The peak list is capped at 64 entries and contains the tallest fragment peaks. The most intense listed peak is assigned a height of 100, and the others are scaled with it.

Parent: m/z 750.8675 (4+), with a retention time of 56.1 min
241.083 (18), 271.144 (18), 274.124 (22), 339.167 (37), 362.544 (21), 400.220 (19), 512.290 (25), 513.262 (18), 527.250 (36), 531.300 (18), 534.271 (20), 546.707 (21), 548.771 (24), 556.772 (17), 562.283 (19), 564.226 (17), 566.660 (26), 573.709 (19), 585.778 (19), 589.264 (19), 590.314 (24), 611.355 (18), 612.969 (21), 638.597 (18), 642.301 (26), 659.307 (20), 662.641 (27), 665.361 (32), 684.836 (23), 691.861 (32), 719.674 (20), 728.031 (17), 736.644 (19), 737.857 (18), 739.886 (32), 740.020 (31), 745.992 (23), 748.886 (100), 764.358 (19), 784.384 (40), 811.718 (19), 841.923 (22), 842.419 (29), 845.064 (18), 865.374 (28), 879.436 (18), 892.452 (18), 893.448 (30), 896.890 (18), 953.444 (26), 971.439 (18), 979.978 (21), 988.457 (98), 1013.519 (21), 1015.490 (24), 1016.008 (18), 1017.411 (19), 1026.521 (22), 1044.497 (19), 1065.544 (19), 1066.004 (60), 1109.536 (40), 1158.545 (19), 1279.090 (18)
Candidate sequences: {"AAEGVQEVSTAC(+71.04)TWNGRPC(+71.04)SLSVHIDK": "fairly confident, 90%"}
Modifications: propionamide on C12 and propionamide on C19
Chemical formula: C126H202N38O43S2
Precursor mass error: +6.0 ppm
Matched intensity: 22%
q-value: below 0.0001
Protein: Alpha-1-syntrophin (SNTA1, Q13424)
Protein's organism: Homo sapiens
Measured neutral mass: 2999.441 Da
Residues whose order the peaks leave open: E3-E7, S9-C12, G16-S22, H24-K27
Interpreted peaks:
512.290,y4
611.355,y5
691.861,y12^2+
739.886,y13-H2O^2+
748.886,y13^2+
784.384,b8
841.923,y14^2+
842.419,y14^2+ 13C
892.452,y15^2+
953.444,y25^3+
1158.545,y20^2+

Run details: Organism: Homo sapiens. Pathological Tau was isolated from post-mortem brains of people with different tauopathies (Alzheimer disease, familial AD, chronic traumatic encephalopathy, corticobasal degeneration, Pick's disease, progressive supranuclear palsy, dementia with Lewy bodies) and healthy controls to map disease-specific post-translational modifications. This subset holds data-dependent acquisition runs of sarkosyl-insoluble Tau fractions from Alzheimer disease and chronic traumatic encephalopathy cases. Sample conditions: material: cerebral cortex; clinical group: chronic traumatic encephalopathy; extract: sarkosyl-insoluble fraction. Proteins were digested with trypsin. The instrument in this experiment was timsTOF Pro.